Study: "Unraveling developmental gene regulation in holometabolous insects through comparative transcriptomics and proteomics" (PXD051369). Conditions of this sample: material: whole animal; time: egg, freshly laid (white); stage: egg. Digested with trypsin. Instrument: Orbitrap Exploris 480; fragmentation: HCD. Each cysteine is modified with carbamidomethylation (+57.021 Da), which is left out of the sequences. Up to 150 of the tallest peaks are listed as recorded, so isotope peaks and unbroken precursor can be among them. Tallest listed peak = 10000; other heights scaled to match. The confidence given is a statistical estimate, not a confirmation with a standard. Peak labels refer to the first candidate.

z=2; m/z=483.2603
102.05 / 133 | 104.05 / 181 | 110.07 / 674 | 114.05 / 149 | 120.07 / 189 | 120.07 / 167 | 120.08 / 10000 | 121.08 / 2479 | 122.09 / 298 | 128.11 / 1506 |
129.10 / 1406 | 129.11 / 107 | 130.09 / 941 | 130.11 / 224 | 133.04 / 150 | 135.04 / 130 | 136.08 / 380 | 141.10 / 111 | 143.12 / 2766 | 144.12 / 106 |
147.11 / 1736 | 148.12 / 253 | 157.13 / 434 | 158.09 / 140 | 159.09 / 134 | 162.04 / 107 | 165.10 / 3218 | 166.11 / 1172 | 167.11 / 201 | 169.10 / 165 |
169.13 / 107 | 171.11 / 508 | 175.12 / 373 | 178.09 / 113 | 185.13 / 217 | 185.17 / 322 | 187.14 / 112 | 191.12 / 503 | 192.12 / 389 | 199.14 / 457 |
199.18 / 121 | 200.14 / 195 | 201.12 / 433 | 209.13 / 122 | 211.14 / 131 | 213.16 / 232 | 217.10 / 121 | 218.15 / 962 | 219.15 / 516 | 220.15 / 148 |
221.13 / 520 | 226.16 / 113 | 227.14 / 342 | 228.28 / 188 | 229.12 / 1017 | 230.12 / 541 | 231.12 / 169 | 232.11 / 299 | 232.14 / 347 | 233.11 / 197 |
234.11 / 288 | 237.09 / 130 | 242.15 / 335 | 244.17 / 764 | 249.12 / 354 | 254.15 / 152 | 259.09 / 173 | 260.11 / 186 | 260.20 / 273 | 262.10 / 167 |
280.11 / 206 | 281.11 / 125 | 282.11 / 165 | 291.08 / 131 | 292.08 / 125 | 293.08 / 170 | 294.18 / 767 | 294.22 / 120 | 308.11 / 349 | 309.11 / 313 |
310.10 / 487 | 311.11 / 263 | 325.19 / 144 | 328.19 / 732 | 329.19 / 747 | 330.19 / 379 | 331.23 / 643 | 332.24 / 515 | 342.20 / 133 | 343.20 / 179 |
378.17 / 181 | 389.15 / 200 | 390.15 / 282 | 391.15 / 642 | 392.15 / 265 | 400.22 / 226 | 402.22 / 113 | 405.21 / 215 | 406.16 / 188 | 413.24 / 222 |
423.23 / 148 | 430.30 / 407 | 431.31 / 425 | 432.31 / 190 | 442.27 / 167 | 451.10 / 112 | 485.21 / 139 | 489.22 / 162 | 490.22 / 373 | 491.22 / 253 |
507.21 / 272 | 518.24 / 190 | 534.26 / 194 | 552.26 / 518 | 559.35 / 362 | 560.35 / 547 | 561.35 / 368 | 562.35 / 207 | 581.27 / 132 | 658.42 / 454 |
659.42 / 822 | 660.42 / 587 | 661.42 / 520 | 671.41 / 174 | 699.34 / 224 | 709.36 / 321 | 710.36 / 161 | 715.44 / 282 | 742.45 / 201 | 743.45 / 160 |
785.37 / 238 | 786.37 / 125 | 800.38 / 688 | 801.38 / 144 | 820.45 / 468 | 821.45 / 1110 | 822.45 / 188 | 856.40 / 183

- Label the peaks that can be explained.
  [(147.11, "y1"), (218.15, "y2"), (331.23, "y3"), (430.30, "y4"), (559.35, "y5"), (658.42, "y6"), (308.11, "b2"), (129.10, "y1-H2O"), (130.09, "y1-NH3"), (200.14, "y2-H2O"), (201.12, "y2-NH3"), (280.11, "a2"), (328.19, "internal VEV"), (342.20, "internal EVL"), (389.15, "internal CVE"), (413.24, "internal EVLA"), (102.05, "imm. E"), (120.08, "imm. F"), (133.04, "imm. C(cam)"), (121.08, "imm. F M+1"), (122.09, "imm. F M+2"), (130.11, "y1-H2O M+1"), (148.12, "y1 M+1")]

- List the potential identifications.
  - FCVEVLAK	99%